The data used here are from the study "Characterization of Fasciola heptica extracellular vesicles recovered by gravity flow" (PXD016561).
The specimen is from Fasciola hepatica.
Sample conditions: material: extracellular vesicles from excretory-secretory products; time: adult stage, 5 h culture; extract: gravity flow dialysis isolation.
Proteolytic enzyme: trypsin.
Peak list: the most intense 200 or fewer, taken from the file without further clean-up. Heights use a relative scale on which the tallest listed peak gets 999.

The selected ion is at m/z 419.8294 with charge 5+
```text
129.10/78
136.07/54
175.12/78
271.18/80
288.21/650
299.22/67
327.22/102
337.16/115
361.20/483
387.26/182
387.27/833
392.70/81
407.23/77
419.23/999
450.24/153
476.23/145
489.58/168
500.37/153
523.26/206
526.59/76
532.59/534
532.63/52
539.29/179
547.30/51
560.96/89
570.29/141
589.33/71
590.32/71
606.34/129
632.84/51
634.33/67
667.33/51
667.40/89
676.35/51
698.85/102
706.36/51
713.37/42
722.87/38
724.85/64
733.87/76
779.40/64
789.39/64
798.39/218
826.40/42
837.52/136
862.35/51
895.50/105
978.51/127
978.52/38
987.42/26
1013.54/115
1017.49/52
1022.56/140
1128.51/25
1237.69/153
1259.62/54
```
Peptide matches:
1) AQHLGVKEDTKGSDELVLR - almost certain, 99%
Molecular formula: C89H151N27O31
Calculated monoisotopic mass: 2094.1069 Da
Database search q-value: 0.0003
Order not fixed by the main ion series: A1-H3, G5-V6, K7-D9, T10-G12
Labelled peaks: 175.12 y1; 271.18 y2-NH3; 288.21 y2; 337.16 b3; 387.27 y3; 407.23 y7-H2O++; 450.24 b4; 489.58 b14+++; 500.37 y4; 532.59 b15+++; 570.29 b16+++; 606.34 b6; 632.84 b12++; 676.35 b13++; 724.85 b14-H2O++; 733.87 b14++; 789.39 b15-H2O++; 798.39 b15++; 978.51 b9